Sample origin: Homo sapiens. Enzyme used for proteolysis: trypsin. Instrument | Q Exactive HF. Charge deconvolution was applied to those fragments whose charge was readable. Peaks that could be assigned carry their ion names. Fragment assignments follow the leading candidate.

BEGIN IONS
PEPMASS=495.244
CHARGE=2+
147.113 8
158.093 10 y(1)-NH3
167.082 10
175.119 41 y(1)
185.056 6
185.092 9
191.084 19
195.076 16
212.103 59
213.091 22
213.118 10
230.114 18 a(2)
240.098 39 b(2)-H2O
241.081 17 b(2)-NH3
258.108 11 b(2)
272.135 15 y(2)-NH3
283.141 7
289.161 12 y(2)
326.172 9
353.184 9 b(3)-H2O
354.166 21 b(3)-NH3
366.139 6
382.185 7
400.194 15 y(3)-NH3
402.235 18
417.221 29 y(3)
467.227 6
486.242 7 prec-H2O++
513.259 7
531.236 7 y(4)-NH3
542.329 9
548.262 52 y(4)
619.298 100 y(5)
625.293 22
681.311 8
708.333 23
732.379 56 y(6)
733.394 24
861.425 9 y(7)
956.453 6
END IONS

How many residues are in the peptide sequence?
Residue count: 8.

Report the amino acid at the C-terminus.
R = arginine.

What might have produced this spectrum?
QEIAMQNR (prob. 0.99)